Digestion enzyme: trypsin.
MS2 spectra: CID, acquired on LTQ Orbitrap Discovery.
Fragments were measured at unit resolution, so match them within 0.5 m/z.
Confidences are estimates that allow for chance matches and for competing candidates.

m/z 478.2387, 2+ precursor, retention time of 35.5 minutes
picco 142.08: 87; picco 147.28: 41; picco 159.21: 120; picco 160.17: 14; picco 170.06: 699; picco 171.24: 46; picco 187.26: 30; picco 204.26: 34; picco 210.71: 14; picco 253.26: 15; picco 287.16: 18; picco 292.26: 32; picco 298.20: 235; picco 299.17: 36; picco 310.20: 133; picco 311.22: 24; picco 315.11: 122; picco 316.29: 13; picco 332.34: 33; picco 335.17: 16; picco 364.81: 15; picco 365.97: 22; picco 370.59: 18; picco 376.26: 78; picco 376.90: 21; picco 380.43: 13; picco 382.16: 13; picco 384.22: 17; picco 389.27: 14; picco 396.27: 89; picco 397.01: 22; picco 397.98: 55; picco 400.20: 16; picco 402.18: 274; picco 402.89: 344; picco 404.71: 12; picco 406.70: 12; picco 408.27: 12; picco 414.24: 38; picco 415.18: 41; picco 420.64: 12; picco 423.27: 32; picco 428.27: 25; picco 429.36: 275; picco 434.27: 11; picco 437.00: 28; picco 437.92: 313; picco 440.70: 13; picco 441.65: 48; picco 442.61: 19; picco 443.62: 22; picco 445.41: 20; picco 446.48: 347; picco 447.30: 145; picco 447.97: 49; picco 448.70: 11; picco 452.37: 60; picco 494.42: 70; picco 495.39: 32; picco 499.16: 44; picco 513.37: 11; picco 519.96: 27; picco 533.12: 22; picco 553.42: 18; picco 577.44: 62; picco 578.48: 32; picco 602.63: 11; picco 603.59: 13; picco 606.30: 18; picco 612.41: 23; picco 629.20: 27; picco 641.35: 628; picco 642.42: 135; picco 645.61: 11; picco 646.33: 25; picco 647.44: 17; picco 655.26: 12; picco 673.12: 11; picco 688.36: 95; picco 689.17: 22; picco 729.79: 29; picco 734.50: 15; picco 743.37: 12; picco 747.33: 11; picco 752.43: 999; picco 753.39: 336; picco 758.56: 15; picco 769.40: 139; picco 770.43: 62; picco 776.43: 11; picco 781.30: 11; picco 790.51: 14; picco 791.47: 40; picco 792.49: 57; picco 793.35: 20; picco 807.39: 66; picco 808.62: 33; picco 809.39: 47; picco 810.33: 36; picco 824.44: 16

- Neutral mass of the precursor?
  Subtract 1.00728 from the m/z and multiply the result by 2: 954.463 Da.

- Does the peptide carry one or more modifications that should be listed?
  Yes, report oxidation on M3.

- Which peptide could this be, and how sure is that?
  1. WQM[Oxidation]ALYK, almost certain

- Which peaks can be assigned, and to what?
  292.26 y2-H2O | 298.20 b2-NH3 | 310.20 y2 | 315.11 b2 | 423.27 y3 | 629.20 b5-NH3 | 641.35 y5 | 642.42 y5 isotope | 646.33 b5 | 752.43 y6-NH3 | 753.39 y6-NH3 isotope | 769.40 y6 | 770.43 y6 isotope | 791.47 b6-H2O | 809.39 b6

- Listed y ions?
  y2, y3, y5 and y6.

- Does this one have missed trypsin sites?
  None present.

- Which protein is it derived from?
  Ryanodine receptor 2 (Ryr2, E9Q401), residues 3525 to 3531.

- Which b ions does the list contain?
  b2, b5 and b6.